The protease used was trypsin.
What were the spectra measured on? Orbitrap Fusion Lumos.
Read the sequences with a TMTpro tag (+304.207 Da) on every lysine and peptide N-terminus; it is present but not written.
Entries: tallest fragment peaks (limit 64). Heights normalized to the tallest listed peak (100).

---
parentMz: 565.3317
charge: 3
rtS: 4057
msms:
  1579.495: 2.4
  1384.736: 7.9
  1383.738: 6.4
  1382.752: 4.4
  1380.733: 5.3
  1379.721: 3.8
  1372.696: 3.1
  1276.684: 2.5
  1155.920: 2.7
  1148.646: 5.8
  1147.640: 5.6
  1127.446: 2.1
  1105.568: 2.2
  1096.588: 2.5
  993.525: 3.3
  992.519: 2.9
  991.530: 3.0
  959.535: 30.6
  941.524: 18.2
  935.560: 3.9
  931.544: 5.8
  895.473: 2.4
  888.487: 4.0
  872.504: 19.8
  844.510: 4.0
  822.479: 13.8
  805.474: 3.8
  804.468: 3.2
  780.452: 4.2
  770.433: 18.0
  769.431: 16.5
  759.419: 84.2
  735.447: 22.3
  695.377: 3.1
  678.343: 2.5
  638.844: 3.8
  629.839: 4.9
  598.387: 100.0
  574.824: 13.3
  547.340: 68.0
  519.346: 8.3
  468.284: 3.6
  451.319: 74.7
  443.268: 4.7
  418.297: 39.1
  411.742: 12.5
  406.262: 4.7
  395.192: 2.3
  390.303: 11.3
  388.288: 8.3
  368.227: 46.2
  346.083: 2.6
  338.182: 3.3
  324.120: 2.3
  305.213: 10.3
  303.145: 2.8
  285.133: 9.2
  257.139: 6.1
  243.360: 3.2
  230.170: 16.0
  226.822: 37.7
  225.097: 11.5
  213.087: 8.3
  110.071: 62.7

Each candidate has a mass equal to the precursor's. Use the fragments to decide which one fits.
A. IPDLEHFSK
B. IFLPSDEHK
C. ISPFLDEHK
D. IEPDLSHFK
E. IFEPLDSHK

Candidate D: IEPDLSHFK.

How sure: near certain
Explained peaks: 451.319 y1; 598.387 y2; 735.447 y3; 368.227 y3^2; 822.479 y4; 411.742 y4^2; 935.560 y5; 468.284 y5^2; 1147.640 y7; 1276.684 y8; 638.844 y8^2; 418.297 b1; 547.340 b2; 759.419 b4; 872.504 b5; 959.535 b6; 1096.588 b7; 804.468 y4-18; 629.839 y8-18^2; 941.524 b6-18; 390.303 a1; 519.346 a2; 844.510 a5; 931.544 a6; 213.087 PD internal; 225.097 SH internal; 257.139 HF-28 internal; 285.133 HF internal; 338.182 LSH internal; 110.071 immonium H; 305.213 intact tag; 1148.646 y7 isotope